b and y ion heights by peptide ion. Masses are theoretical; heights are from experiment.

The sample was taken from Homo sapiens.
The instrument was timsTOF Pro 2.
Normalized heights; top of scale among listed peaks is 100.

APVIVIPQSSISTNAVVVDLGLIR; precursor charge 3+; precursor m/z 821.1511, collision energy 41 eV
m/z 268.166 | height 43 | assignment b3
m/z 381.250 | height 83 | assignment b4
m/z 458.309 | height 72 | assignment y4
m/z 480.318 | height 36 | assignment b5
m/z 571.393 | height 54 | assignment y5
m/z 593.402 | height 52 | assignment b6
m/z 686.420 | height 72 | assignment y6
m/z 785.488 | height 100 | assignment y7
m/z 884.556 | height 40 | assignment y8
m/z 935.026 | height 70 | assignment y18++
m/z 983.625 | height 54 | assignment y9
m/z 992.578 | height 71 | assignment b10
m/z 1054.662 | height 76 | assignment y10
m/z 1105.662 | height 28 | assignment b11
m/z 1168.705 | height 55 | assignment y11
m/z 1192.694 | height 66 | assignment b12
m/z 1269.753 | height 24 | assignment y12
m/z 1293.741 | height 39 | assignment b13
m/z 1356.785 | height 59 | assignment y13

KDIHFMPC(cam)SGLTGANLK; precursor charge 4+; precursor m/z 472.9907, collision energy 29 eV
m/z 244.129 | height 31 | assignment b2
m/z 321.174 | height 52 | assignment b5++
m/z 357.213 | height 41 | assignment b3
m/z 374.240 | height 20 | assignment y3
m/z 386.694 | height 61 | assignment b6++
m/z 435.221 | height 31 | assignment b7++
m/z 445.277 | height 15 | assignment y4
m/z 494.272 | height 54 | assignment b4
m/z 502.298 | height 46 | assignment y5
m/z 587.263 | height 43 | assignment b10++
m/z 603.346 | height 100 | assignment y6
m/z 641.341 | height 30 | assignment b5
m/z 694.328 | height 38 | assignment b12++
m/z 716.430 | height 22 | assignment y7
m/z 758.358 | height 30 | assignment b14++
m/z 772.381 | height 33 | assignment b6
m/z 1029.464 | height 5 | assignment b8
m/z 1173.518 | height 32 | assignment b10
m/z 1629.751 | height 3 | assignment b15

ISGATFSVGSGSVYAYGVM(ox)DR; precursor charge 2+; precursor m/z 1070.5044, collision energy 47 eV
m/z 437.181 | height 54 | assignment y3
m/z 536.250 | height 39 | assignment y4
m/z 577.298 | height 64 | assignment b6
m/z 593.271 | height 63 | assignment y5
m/z 664.330 | height 92 | assignment b7
m/z 756.334 | height 38 | assignment y6
m/z 763.398 | height 63 | assignment b8
m/z 820.420 | height 100 | assignment b9
m/z 827.372 | height 59 | assignment y7
m/z 907.452 | height 51 | assignment b10
m/z 990.435 | height 55 | assignment y8
m/z 1051.505 | height 51 | assignment b12
m/z 1089.503 | height 54 | assignment y9
m/z 1150.574 | height 23 | assignment b13
m/z 1176.535 | height 33 | assignment y10
m/z 1233.557 | height 28 | assignment y11
m/z 1313.637 | height 40 | assignment b14
m/z 1320.589 | height 20 | assignment y12
m/z 1476.679 | height 34 | assignment y14
m/z 1563.711 | height 33 | assignment y15